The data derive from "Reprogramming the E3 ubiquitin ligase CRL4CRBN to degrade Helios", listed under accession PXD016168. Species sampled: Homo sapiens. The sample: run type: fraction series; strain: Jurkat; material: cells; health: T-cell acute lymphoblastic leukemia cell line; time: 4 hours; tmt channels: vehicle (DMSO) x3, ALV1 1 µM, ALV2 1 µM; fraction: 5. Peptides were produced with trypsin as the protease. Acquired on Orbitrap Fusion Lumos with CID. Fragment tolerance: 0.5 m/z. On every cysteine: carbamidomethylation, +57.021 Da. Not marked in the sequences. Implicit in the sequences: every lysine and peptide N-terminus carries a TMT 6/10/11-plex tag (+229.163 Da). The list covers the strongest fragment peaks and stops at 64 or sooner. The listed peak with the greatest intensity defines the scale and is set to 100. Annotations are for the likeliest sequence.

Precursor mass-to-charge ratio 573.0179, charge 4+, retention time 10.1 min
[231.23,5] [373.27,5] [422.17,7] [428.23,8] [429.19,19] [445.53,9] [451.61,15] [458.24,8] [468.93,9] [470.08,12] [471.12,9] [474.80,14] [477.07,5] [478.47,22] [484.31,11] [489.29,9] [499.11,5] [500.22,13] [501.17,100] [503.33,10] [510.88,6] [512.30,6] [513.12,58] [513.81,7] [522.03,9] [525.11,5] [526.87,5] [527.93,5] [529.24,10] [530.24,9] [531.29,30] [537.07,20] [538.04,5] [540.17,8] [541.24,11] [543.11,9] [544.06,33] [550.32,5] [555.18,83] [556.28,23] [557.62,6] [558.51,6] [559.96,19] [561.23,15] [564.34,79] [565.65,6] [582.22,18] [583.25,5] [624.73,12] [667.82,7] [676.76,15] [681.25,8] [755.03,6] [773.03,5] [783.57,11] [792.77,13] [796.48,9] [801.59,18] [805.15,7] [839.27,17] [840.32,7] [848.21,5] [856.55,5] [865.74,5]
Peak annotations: y4 (582.22) | y5 +V (681.25) | y7 +GT (839.27) | y9++ +SV (513.12) | y14++ (773.03) | y15++ +G (801.59) | b2 +CV (489.29) | b9++ (564.34) | b14+++ (537.07) | b9-H2O++ (555.18) | b11++ or b17+++ (676.76) | y4 M+1 (583.25) | y7 M+1 (840.32)
Putative peptide: CVAQGSGHTHSVGTVCCSR
Estimated probability: 99%
PTMs: only the fixed ones; Calculated monoisotopic mass: 2288.0411 Da; Share of listed intensity explained: 36%; Backbone bonds with an ion: 8 of 18; Protein: Transducin beta-like protein 3 (TBL3, Q12788); Protein positions: 413-431